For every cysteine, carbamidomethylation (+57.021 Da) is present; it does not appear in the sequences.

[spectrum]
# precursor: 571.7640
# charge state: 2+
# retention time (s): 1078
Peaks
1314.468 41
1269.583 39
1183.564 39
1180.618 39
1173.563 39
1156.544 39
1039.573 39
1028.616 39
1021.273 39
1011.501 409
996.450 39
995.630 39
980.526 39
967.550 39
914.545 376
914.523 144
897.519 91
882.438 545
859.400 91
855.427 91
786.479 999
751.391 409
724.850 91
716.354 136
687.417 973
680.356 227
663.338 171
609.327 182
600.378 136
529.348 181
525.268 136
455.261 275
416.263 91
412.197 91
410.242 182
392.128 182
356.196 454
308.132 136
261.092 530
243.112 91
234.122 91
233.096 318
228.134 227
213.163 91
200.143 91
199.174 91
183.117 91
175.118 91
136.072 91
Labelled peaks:
609.327: y5
680.356: y6
751.391: y7
882.438: y8
1011.501: y9
261.092: b2
392.128: b3
663.338: y6-NH3
233.096: a2
Peptide: MEMAADALYK
Confidence: secure
PTMs: none
Molecular formula: C49H79N11O16S2
Bond coverage: 5 of 9
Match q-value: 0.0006
Precursor neutral mass: 1141.513 Da
Order not shown by the fragments: D6-K10

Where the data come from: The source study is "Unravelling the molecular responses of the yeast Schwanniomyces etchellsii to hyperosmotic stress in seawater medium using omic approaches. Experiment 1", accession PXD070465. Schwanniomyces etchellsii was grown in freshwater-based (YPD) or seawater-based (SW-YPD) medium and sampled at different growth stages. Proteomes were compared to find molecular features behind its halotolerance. Sample details: organism: Schwanniomyces etchellsii; strain: CECT 11406; material: yeast cells. The peptides result from digestion with trypsin. Tandem mass spectra were obtained on TripleTOF 6600+.